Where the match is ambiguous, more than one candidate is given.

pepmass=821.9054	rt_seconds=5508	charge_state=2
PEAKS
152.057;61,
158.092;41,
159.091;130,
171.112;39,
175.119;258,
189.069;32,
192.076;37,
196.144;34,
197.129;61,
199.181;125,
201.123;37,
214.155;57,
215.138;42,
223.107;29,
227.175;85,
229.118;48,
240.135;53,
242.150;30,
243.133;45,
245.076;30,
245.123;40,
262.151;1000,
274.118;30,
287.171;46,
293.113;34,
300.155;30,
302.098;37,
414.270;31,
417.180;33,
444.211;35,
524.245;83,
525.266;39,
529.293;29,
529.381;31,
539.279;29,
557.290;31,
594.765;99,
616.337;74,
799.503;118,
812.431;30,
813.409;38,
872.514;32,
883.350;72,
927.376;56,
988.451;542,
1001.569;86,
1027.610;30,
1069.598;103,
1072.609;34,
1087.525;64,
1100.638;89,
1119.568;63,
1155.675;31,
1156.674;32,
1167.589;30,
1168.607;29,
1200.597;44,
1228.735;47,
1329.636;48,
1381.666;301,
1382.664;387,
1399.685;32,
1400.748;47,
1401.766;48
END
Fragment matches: 158.092 [y1-NH3]; 175.119 [y1]; 199.181 [a2]; 227.175 [b2]; 245.123 [y2-NH3]; 262.151 [y2]; 524.245 [y4]; 594.765 [y9²⁺]; 1119.568 [b9]; 1381.666 [b11]; 1382.664 [b11 M+1]
Hits: {"LLLDETYRDFDSR": 0.90}
Molecular formula: C72H111N19O25
Bond coverage: 5 of 12
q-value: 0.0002
Residues the ladder does not order: L3-D4, E5-D9, F10-D11
Likely also present: GSGIELVPC(cam)DNLVDR (2+, m/z 822.41): 444.211 [b5]; 557.290 [b6]; 616.337 [y5]; 988.451 [y8]; 1087.525 [y9]; 1200.597 [y10]

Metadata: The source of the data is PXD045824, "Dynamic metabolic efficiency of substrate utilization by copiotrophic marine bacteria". The study's record names Alteromonas macleodii and Ruegeria pomeroyi DSS-3. Conditions of this sample: strain: DSS-3; material: cells; medium: glucose + acetate. The protease here was trypsin. Instrument for these spectra: Orbitrap Fusion.